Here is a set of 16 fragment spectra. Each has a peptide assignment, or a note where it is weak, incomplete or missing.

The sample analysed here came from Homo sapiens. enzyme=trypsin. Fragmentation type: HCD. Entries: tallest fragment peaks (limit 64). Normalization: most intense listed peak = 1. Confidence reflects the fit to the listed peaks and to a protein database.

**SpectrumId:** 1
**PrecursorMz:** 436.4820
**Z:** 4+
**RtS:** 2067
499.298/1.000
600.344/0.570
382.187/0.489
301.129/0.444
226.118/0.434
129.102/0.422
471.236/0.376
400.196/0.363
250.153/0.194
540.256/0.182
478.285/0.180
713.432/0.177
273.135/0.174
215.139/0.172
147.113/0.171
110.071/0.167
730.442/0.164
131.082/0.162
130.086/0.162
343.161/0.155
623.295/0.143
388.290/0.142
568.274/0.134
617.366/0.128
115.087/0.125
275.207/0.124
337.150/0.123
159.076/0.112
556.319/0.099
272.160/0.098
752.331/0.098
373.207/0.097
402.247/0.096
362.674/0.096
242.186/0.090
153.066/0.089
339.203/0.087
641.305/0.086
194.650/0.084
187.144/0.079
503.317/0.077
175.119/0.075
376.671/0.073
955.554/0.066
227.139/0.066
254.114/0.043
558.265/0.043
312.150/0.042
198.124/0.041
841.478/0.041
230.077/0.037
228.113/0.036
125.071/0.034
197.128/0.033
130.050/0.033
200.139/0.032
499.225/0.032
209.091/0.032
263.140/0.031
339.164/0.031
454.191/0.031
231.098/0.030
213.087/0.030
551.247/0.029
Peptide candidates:
  HYVASTEPQLNDLKK | 0.99
Molecular formula: C77H123N21O25 | Bonds covered: 11 of 14
Fragment assignments: b3-18 = 382.187, b2 = 301.129, internal PQ = 226.118, y1-18 = 129.102, b4 = 471.236, b3 = 400.196, b5-18 = 540.256, y8^2+ = 478.285, a2 = 273.135, y1 = 147.113, imm. H = 110.071, y6 = 730.442, internal AS-28 = 131.082, y1-17 = 130.086, internal LND = 343.161, y3 = 388.290, internal PQLND = 568.274, y5 = 617.366, y2 = 275.207, internal AS = 159.076, internal LK = 242.186, internal PQL = 339.203, b6-18 = 641.305, y3^2+ = 194.650, y4 = 503.317, y8 = 955.554, b5 = 558.265, internal PQ-28 = 198.124, y7-17 = 841.478, internal ND = 230.077, internal YV = 263.140, internal TE = 231.098, internal TE-18 = 213.087

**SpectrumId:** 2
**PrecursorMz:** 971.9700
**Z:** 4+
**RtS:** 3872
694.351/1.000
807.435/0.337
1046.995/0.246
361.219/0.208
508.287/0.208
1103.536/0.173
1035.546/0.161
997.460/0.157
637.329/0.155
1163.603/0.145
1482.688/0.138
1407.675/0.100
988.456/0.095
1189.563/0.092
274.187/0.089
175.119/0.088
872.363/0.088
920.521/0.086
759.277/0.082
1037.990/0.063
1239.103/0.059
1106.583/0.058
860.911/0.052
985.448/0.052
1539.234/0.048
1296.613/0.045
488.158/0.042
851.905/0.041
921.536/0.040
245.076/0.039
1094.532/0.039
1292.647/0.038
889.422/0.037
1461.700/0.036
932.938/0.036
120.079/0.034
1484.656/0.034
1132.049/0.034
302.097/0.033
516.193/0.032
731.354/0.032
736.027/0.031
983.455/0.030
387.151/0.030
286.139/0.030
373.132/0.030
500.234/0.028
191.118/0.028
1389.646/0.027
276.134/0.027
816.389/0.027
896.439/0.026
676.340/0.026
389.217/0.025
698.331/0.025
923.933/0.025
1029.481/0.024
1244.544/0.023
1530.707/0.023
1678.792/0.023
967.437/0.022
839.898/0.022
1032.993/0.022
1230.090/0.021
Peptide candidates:
  AFGINTDSLYHELSTAGSEVIGDVDEGADLLGEFSVR via the M+1 peak | 0.90
Molecular formula: C169H259N43O62 | Bonds covered: 24 of 36
Fragment assignments: y6 = 694.351, y7 = 807.435, b20^2+ = 1046.995, y3 = 361.219, y4 = 508.287, b21^2+ = 1103.536, y9 = 1035.546, b19^2+ = 997.460, y5 = 637.329, y11 = 1163.603, y13 = 1407.675, b19-18^2+ = 988.456, b23^2+ = 1189.563, y2 = 274.187, y1 = 175.119, y8 = 920.521, b20-18^2+ = 1037.990, b24^2+ = 1239.103, y10 = 1106.583, b16^2+ = 860.911, b25^2+ = 1296.613, b16-18^2+ = 851.905, internal DE = 245.076, b21-18^2+ = 1094.532, y12 = 1292.647, b17^2+ = 889.422, b13 = 1461.700, b18^2+ = 932.938, imm. F = 120.079, b22^2+ = 1132.049, internal DEG = 302.097, b13^2+ = 731.354, internal GDVD = 387.151, internal IGD = 286.139, a2 = 191.118, b27^2+ = 1389.646, b3 = 276.134, b15-18^2+ = 816.389, y17^2+ = 896.439, y6-18 = 676.340, b4 = 389.217, b18-18^2+ = 923.933, y16 = 1678.792, y16^2+ = 839.898, b24-18^2+ = 1230.090

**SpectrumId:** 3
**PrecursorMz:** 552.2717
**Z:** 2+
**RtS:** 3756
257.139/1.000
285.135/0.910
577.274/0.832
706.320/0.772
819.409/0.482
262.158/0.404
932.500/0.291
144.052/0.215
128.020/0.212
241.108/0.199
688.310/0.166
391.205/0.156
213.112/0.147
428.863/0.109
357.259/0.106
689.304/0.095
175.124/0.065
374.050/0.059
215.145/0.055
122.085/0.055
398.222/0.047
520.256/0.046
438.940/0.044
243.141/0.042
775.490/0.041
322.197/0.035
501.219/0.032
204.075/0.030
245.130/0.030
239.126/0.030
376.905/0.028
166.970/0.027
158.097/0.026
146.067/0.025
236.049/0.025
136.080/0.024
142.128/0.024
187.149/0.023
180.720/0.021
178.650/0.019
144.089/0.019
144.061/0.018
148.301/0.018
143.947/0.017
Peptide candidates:
  (carb)-QLLEGEESR | 0.60
Fragment assignments: -

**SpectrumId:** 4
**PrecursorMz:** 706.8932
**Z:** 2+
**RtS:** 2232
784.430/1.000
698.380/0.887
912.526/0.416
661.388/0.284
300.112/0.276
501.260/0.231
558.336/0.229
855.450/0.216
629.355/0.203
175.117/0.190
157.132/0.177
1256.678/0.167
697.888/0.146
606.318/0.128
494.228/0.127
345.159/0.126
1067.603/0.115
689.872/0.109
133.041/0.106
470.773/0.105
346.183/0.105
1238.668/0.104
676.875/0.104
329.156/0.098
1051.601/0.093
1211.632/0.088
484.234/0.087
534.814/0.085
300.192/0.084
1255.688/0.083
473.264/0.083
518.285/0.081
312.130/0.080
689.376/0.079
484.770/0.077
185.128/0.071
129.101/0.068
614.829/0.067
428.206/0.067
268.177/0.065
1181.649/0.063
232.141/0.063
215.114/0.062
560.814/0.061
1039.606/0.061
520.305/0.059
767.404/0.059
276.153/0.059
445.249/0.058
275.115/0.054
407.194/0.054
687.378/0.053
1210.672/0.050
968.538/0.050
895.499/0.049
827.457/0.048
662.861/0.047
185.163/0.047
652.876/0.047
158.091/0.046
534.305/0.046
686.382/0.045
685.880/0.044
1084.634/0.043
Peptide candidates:
  ALC(cam)RKPELVNGR | 0.99
Molecular formula: C59H105N21O17S | Bonds covered: 10 of 11
Fragment assignments: y7 = 784.430, parent-17^2+ = 698.380, y8 = 912.526, b4 = 501.260, y5 = 558.336, b7 = 855.450, b5 = 629.355, y1 = 175.117, a2 = 157.132, parent-18^2+ = 697.888, y10-17^2+ = 606.318, b3 = 345.159, b9 = 1067.603, imm. C(cam) = 133.041, y3 = 346.183, b11 = 1238.668, y3-17 = 329.156, y9-17 = 1051.601, y10-17 = 1211.632, b4-17 = 484.234, y9^2+ = 534.814, a4 = 473.264, b8^2+ = 484.770, b2 = 185.128, y10^2+ = 614.829, b10 = 1181.649, y2 = 232.141, y2-17 = 215.114, a9 = 1039.606, y7-17 = 767.404, y4 = 445.249, y6 = 687.378, a11 = 1210.672, b8 = 968.538, y8-17 = 895.499, a7 = 827.457, y11-17^2+ = 662.861, y1-17 = 158.091, b9^2+ = 534.305

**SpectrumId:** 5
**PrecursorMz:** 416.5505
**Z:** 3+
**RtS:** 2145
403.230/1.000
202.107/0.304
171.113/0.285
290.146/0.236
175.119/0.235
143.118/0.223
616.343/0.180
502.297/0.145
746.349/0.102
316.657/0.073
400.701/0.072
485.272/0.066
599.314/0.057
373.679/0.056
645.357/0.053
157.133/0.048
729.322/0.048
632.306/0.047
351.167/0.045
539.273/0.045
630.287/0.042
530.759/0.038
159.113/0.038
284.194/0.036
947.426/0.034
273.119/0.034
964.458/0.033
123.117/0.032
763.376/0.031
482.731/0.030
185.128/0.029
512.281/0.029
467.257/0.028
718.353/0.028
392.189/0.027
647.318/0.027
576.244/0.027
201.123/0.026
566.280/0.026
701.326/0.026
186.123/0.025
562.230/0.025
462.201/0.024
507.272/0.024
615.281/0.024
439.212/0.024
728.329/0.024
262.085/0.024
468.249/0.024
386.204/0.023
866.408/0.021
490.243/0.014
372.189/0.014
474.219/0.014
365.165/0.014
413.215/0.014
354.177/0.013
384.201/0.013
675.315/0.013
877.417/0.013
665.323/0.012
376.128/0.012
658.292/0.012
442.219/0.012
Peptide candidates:
  VALSNM(ox)NVIDR | 0.99
Molecular formula: C51H90N16O18S | Bonds covered: 9 of 10
Fragment assignments: y3 = 403.230, b2 = 171.113, y2 = 290.146, y1 = 175.119, a2 = 143.118, y5 = 616.343, y4 = 502.297, b7 = 746.349, b5 = 485.272, y5-17 = 599.314, y6-17^2+ = 373.679, internal AL-28 = 157.133, b7-17 = 729.322, b6 = 632.306, y9^2+ = 539.273, y9-17^2+ = 530.759, b3 = 284.194, y8-17 = 947.426, y2-17 = 273.119, y8 = 964.458, y6 = 763.376, y8^2+ = 482.731, internal AL = 185.128, b5-18 = 467.257, a7 = 718.353, internal LS = 201.123, y10-17^2+ = 566.280, internal LSNM(ox) = 462.201, y9-64^2+ = 507.272, b6-17 = 615.281, y7^2+ = 439.212, internal NM(ox) = 262.085, b5-17 = 468.249, y3-17 = 386.204, y8-17^2+ = 474.219, y7 = 877.417, internal NM(ox)N = 376.128

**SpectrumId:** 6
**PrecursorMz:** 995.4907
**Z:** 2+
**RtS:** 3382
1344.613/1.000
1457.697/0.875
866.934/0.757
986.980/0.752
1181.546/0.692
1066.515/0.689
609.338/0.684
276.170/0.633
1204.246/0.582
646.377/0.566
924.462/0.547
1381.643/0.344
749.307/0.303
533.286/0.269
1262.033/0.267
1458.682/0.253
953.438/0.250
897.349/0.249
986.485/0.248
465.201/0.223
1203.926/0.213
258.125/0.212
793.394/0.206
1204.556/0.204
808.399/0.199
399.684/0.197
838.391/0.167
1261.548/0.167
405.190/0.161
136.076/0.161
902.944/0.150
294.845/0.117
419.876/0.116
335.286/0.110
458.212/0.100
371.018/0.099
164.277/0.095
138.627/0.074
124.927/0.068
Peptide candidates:
  WAFKLYDLDNDGYITR | 0.99
Molecular formula: C93H132N22O27 | Bonds covered: 9 of 15
Fragment assignments: y11 = 1344.613, y12 = 1457.697, y14^2+ = 866.934, parent-17^2+ = 986.980, y10 = 1181.546, y9 = 1066.515, y5 = 609.338, y2 = 276.170, b5 = 646.377, b7 = 924.462, b11 = 1381.643, b4 = 533.286, y8 = 953.438, parent-18^2+ = 986.485, b2 = 258.125, y13^2+ = 793.394, b3 = 405.190, imm. Y = 136.076

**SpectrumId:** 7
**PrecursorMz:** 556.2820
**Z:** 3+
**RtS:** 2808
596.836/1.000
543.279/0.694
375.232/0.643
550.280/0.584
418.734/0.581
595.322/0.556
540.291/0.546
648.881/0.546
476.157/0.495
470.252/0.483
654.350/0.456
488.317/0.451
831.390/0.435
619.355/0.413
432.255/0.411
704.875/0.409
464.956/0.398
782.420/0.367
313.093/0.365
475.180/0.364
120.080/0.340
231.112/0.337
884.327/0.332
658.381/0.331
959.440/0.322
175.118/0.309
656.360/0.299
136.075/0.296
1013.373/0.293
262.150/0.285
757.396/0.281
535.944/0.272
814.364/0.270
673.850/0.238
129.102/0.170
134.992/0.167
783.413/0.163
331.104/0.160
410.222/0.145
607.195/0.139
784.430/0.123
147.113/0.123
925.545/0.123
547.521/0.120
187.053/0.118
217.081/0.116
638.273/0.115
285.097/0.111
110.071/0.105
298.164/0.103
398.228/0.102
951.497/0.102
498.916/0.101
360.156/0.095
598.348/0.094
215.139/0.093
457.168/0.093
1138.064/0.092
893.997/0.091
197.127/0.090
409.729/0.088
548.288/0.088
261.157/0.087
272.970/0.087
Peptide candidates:
  (pyro)-QFTDLKDQLYKER | 0.99
Molecular formula: C75H115N19O24 | Bonds covered: 10 of 12
Fragment assignments: y9^2+ = 596.836, parent-18^3+ = 550.280, y6^2+ = 418.734, y4 = 595.322, y8^2+ = 540.291, y11^3+ = 470.252, y10^2+ = 654.350, b7 = 831.390, y3 = 432.255, y11^2+ = 704.875, b4 = 475.180, imm. F = 120.080, a2 = 231.112, b8 = 959.440, y1 = 175.118, imm. Y = 136.075, b7-17 = 814.364, y6-17^2+ = 410.222, internal TD = 217.081, y4^2+ = 298.164, y7 = 951.497, b3 = 360.156, b4-18 = 457.168, y6-18^2+ = 409.729

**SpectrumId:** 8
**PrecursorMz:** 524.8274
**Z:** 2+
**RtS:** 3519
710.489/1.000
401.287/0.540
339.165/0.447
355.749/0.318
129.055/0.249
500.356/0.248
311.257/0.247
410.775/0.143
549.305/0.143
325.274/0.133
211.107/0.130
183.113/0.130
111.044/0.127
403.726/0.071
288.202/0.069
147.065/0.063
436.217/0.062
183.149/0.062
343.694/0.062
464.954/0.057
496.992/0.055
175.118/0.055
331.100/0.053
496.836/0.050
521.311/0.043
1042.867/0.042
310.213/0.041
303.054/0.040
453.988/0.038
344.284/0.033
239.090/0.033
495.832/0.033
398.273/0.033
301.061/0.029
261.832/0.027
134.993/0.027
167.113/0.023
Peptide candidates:
  (pyro)-QVQPLVLLR | 0.99
Molecular formula: C49H85N13O12 | Bonds covered: 7 of 8
Fragment assignments: y6 = 710.489, y3 = 401.287, b3 = 339.165, y6^2+ = 355.749, y4 = 500.356, b5 = 549.305, b2 = 211.107, a2 = 183.113, y2 = 288.202, b4 = 436.217, y1 = 175.118, internal PLV = 310.213

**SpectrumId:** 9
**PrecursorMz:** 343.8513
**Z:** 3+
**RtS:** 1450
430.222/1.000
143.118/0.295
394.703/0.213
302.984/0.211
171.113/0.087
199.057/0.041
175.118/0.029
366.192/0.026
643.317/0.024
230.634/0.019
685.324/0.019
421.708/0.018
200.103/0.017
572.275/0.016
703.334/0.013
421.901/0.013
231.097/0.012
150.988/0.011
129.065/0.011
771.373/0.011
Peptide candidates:
  GLAGAAERER | 0.99
Molecular formula: C41H72N16O15 | Bonds covered: 5 of 9
Fragment assignments: y8^2+ = 430.222, a2 = 143.118, y7^2+ = 394.703, b2 = 171.113, y1 = 175.118, y6^2+ = 366.192, y5-17 = 643.317, y3^2+ = 230.634, y8-17^2+ = 421.708, internal AGA = 200.103, y4-17 = 572.275, internal AG = 129.065, y7-17 = 771.373

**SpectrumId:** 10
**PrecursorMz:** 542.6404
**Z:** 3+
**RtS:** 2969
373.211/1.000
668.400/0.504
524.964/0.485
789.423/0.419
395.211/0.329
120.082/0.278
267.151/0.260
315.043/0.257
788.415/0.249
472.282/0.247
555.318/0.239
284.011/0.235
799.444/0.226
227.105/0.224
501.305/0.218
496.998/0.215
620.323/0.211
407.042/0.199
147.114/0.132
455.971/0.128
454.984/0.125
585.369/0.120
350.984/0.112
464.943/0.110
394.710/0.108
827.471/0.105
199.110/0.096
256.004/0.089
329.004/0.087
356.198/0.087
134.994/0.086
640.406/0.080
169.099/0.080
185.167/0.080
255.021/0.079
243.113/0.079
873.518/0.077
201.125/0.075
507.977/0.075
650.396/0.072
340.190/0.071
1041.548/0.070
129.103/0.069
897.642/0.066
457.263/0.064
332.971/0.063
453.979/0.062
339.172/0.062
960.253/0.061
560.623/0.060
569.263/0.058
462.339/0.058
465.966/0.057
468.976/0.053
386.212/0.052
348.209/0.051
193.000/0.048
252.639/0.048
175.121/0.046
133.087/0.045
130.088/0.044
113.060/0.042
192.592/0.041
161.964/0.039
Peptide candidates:
  KLSPELMNQLVPEK | 0.99
Molecular formula: C72H124N18O22S | Bonds covered: 7 of 13
Fragment assignments: y3 = 373.211, b6 = 668.400, y4 = 472.282, b5 = 555.318, b7 = 799.444, y1 = 147.114, y5 = 585.369, y7 = 827.471, internal NQL = 356.198, a6 = 640.406, b6-18 = 650.396, internal PEL = 340.190, b9 = 1041.548, y1-18 = 129.103, y6-18^2+ = 348.209, y1-17 = 130.088

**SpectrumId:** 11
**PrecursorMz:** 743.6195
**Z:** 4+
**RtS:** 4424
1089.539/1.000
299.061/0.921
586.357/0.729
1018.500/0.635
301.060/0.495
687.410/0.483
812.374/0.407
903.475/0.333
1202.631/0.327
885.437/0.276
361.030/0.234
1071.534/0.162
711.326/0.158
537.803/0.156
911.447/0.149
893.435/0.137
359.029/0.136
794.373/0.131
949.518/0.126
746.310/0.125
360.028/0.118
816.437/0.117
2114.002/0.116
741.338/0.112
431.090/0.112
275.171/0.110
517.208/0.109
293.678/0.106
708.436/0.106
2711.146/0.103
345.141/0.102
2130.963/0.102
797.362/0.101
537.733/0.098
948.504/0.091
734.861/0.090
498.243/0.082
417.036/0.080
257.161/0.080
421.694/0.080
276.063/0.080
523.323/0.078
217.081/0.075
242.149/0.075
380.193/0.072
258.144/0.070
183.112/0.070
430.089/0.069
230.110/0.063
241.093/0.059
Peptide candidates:
  AVQGPEETVTQDC(cam)LQLIADSETPTIQK | 0.90
Molecular formula: C125H207N33O48S | Bonds covered: 11 of 26
Fragment assignments: y10 = 1089.539, y5 = 586.357, y9 = 1018.500, y6 = 687.410, b8 = 812.374, y8 = 903.475, y11 = 1202.631, y10-18 = 1071.534, b7 = 711.326, b9 = 911.447, b9-18 = 893.435, b8-18 = 794.373, y7 = 816.437, y2 = 275.171, internal QDC(cam)L = 517.208, y5^2+ = 293.678, internal TQD = 345.141, y2-18 = 257.161, internal DC(cam) = 276.063, internal SE = 217.081, internal LQ = 242.149, y2-17 = 258.144

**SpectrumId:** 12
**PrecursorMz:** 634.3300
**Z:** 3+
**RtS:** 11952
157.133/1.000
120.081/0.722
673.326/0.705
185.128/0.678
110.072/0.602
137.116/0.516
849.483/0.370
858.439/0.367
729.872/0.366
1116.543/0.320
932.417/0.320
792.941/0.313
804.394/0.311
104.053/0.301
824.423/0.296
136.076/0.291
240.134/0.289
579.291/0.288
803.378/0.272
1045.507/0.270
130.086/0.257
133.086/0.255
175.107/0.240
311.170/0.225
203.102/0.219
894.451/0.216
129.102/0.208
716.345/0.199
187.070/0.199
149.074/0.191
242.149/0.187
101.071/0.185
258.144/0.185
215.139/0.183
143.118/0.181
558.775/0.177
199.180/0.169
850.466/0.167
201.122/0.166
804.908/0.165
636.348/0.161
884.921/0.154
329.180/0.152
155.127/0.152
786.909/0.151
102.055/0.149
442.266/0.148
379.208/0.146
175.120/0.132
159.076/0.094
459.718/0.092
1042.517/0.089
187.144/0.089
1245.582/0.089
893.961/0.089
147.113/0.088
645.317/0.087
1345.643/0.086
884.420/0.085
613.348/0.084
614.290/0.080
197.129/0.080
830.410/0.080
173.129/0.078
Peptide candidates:
  LAGSLLTQALESHAEGFR via the M+1 peak | 0.90
Molecular formula: C83H134N24O27 | Bonds covered: 14 of 17
Fragment assignments: a2 = 157.133, imm. F = 120.081, y12^2+ = 673.326, b2 = 185.128, imm. H = 110.072, y16^2+ = 858.439, y13^2+ = 729.872, y10 = 1116.543, y8 = 932.417, internal GSL-18 = 240.134, y5 = 579.291, y7 = 803.378, y9 = 1045.507, b4-18 = 311.170, y6 = 716.345, internal EG = 187.070, b3 = 242.149, imm. Q = 101.071, internal GSL = 258.144, internal LT = 215.139, y10^2+ = 558.775, internal SL = 201.122, b4 = 329.180, imm. E = 102.055, b5 = 442.266, y3 = 379.208, y1 = 175.120, internal EG-28 = 159.076, internal LT-28 = 187.144, y17^2+ = 893.961, y12 = 1345.643, y11-17^2+ = 614.290, internal LT-18 = 197.129, internal SL-28 = 173.129

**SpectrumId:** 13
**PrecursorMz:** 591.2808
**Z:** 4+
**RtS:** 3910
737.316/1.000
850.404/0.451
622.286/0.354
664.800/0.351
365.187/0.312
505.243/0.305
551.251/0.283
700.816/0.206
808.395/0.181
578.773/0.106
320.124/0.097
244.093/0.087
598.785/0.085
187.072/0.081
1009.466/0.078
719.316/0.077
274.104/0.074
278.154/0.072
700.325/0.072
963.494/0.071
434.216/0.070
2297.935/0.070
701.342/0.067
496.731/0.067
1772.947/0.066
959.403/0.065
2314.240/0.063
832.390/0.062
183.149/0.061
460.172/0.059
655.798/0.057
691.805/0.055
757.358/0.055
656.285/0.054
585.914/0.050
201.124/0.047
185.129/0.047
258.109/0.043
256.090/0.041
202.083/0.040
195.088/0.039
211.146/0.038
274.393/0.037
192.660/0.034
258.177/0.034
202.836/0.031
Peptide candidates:
  HGKELGGESNFGDALLDAGESMK | 0.99
Molecular formula: C99H156N28O37S | Bonds covered: 12 of 22
Fragment assignments: y7 = 737.316, y8 = 850.404, y6 = 622.286, b13^2+ = 664.800, y3 = 365.187, b10^2+ = 505.243, y5 = 551.251, b8 = 808.395, b11^2+ = 578.773, internal FGD = 320.124, internal GGE = 244.093, internal GE = 187.072, b10 = 1009.466, y7-18 = 719.316, internal GES = 274.104, y2 = 278.154, b14^2+ = 700.325, y9 = 963.494, b4-18 = 434.216, b10-17^2+ = 496.731, y8-18 = 832.390, b13-18^2+ = 655.798, b14-17^2+ = 691.805, b13-17^2+ = 656.285, internal AL = 185.129, internal AGE = 258.109, internal SN = 202.083, b2 = 195.088

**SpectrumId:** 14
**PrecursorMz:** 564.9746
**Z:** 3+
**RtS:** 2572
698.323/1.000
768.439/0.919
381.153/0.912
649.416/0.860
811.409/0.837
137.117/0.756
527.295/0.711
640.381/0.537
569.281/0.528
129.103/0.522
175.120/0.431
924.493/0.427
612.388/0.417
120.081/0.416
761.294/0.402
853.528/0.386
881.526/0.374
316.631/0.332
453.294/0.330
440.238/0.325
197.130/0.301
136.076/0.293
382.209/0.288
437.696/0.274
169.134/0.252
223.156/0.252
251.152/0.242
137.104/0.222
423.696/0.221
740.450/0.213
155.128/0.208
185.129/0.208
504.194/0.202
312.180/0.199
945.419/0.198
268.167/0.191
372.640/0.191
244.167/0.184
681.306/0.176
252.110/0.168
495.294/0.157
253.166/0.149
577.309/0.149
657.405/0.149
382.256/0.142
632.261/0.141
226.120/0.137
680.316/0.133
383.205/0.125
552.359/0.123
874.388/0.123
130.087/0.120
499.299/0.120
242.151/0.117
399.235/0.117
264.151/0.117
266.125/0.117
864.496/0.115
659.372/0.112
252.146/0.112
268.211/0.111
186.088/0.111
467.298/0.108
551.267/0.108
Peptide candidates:
  LREQLQLLEEQHR via the M+1 peak | 0.90
Molecular formula: C72H122N24O23 | Bonds covered: 10 of 12
Fragment assignments: y5 = 698.323, b6 = 768.439, y6 = 811.409, b4 = 527.295, b5 = 640.381, y4 = 569.281, y1 = 175.120, y7 = 924.493, a5 = 612.388, a7 = 853.528, b7 = 881.526, y3 = 440.238, b3-17 = 382.209, a6 = 740.450, y2 = 312.180, b2-17 = 253.166, y5-18 = 680.316, a4 = 499.299, b3 = 399.235, b4^2+ = 264.151, b7-17 = 864.496, y4-18 = 551.267

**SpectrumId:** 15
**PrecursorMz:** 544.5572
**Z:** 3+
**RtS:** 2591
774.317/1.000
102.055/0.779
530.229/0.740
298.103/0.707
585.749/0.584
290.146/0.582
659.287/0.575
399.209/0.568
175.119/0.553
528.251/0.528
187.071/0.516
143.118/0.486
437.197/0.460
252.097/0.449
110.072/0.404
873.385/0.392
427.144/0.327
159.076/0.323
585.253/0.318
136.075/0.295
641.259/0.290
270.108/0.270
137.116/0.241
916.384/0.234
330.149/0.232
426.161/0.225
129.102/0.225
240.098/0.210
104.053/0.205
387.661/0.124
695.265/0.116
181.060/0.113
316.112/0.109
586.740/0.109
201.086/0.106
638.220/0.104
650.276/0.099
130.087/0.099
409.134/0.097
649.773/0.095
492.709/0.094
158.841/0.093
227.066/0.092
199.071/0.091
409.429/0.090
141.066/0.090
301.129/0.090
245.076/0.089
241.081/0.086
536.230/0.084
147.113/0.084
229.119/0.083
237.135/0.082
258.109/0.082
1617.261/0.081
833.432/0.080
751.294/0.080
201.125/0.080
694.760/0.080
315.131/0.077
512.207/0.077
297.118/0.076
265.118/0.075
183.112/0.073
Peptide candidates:
  EN(deam)AEQGEVDMESHR | 0.95
  ENAEQ(deam)GEVDMESHR | 0.05
Same sequence; the site is what is uncertain.
Molecular formula: C63H98N20O29S | Bonds covered: 9 of 13
Fragment assignments (first sequence): y6 = 774.317, a1 = 102.055, y9^2+ = 530.229, b3-18 = 298.103, y10-17^2+ = 585.749, y5 = 659.287, y3 = 399.209, y1 = 175.119, y4 = 528.251, internal N(deam)A = 187.071, y7^2+ = 437.197, imm. H = 110.072, y7 = 873.385, b4-18 = 427.144, internal N(deam)A-28 = 159.076, y10-18^2+ = 585.253, y5^2+ = 330.149, internal EQ-18 = 240.098, imm. M = 104.053, y6^2+ = 387.661, b3 = 316.112, internal AE = 201.086, y11-18^2+ isotope = 650.276, y11-18^2+ = 649.773, y8-18^2+ = 492.709, b2-18 = 227.066, b2 = 245.076, internal EV = 229.119, internal EQ = 258.109, internal EV-28 = 201.125, internal EQG = 315.131, internal EQG-18 = 297.118

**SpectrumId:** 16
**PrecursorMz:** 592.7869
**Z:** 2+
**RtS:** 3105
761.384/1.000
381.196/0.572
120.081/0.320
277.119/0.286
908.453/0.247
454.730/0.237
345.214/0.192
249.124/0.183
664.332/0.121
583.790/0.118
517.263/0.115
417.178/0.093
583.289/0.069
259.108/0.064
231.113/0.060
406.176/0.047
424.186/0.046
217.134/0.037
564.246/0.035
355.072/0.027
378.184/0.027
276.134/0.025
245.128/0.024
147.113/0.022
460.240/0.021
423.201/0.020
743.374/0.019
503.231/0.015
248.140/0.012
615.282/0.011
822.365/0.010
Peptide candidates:
  Q(deam)FFPFGDPTK | 0.99
Molecular formula: C58H77N11O16 | Bonds covered: 7 of 9
Fragment assignments: y7 = 761.384, y7^2+ = 381.196, imm. F = 120.081, b2 = 277.119, y8 = 908.453, y8^2+ = 454.730, y3 = 345.214, a2 = 249.124, y6 = 664.332, y5 = 517.263, internal PFGD = 417.178, b2-18 = 259.108, b3-18 = 406.176, b3 = 424.186, internal FP-28 = 217.134, internal FP = 245.128, y1 = 147.113, y4 = 460.240, y7-18 = 743.374, b4-18 = 503.231, internal PFGDPT = 615.282